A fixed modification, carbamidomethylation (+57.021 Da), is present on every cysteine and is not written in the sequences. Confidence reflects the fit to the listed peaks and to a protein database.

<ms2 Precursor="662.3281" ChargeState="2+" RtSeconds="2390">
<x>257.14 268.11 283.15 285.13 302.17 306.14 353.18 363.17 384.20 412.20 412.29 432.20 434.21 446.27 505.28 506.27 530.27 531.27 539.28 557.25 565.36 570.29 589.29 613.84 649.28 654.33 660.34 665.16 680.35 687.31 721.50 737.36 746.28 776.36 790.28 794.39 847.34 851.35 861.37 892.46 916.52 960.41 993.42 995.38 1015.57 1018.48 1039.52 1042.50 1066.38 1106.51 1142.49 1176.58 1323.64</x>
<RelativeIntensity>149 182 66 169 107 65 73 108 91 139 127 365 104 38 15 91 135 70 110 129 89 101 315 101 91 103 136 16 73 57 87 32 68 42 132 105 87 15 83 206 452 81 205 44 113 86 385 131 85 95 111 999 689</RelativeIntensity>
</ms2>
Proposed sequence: FHFVDMTDLAK
Probability: 70%
Lower-ranked matches: FHFVDMTDIAK (30%)
Fragment matches, assuming the first: 446.27 -> y4, 1039.52 -> y9, 1176.58 -> y10, 285.13 -> b2, 432.20 -> b3, 531.27 -> b4, 993.42 -> b8, 1106.51 -> b9, 530.27 -> y5-17, 660.34 -> y6-18, 776.36 -> y7-17, 257.14 -> a2, 1323.64 -> prec, 384.20 -> HFV internal

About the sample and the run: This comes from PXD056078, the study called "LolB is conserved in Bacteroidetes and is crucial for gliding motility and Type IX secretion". Organism of origin: Flavobacterium johnsoniae. The protein sample was treated with trypsin for digestion. The experiment used timsTOF Pro as its mass spectrometer.